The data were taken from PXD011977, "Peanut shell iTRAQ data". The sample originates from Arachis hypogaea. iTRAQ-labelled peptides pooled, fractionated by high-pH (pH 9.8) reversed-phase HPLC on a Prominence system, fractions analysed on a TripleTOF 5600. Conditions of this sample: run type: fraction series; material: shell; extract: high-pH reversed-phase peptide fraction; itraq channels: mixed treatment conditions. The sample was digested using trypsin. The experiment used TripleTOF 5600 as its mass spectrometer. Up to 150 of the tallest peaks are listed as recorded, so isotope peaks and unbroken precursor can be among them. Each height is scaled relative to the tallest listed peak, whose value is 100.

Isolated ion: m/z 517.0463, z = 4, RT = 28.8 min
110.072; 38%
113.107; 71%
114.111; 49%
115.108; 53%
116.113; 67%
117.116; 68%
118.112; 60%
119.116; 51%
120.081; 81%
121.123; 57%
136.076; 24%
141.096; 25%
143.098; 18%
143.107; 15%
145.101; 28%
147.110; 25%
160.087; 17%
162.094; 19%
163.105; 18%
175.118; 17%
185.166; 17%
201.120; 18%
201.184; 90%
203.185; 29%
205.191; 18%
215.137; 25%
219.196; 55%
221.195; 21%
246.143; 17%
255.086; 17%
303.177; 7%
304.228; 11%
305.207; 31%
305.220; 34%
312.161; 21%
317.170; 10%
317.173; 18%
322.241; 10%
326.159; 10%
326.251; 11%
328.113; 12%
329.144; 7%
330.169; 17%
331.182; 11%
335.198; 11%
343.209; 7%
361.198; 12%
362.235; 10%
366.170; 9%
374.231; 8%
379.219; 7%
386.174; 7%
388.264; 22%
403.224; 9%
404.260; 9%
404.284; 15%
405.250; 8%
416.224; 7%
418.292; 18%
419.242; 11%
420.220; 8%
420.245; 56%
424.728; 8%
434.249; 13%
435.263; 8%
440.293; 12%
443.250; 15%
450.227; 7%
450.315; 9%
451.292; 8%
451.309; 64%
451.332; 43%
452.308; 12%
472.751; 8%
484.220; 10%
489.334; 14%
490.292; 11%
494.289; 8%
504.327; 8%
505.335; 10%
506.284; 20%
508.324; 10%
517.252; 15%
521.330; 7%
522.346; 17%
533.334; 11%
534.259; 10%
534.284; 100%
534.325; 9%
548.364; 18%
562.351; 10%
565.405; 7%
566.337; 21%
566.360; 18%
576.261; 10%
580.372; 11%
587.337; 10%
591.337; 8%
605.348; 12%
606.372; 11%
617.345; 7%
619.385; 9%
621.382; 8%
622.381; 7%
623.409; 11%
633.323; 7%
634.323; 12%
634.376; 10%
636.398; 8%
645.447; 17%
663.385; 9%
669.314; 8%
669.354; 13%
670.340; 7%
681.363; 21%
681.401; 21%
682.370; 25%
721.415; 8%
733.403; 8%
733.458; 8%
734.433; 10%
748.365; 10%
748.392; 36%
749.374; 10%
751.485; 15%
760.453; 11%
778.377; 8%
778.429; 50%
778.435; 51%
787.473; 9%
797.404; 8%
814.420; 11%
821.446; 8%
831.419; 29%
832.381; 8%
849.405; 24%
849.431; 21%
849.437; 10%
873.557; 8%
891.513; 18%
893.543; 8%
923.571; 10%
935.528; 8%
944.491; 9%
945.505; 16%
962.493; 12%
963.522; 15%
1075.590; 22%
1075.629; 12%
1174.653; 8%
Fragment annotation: 451.309 y1, 566.337 y2, 681.363 y3, 778.429 y4, 891.513 y5, 420.245 b1, 534.284 b2, 748.365 b4, 849.431 b5, 962.493 b6, 1075.590 b7, 1174.653 b8, 831.419 b5-H2O, 832.381 b5-NH3, 944.491 b6-H2O, 506.284 a2, 605.348 a3, 328.113 int PN[+0.9840]D, 329.144 int NVD, 443.250 int DTLI, 113.107 tag reporter, 114.111 tag reporter, 115.108 tag reporter, 116.113 tag reporter, 117.116 tag reporter, 118.112 tag reporter, 119.116 tag reporter, 121.123 tag reporter
Assignment: [+304.2054]-DNVDTLIVIPN[+0.9840]DK[+304.2054]
Confidence: firm
Modified residues: an iTRAQ 8-plex tag on the N-terminus, deamidation on N11 and an iTRAQ 8-plex tag on K13
Elemental formula: C77[13C]14H153N21[15N]2O30
Error: -0.2 ppm
Backbone bonds with an ion: 11 of 12
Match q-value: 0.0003
Residues whose order the peaks leave open: V3-D4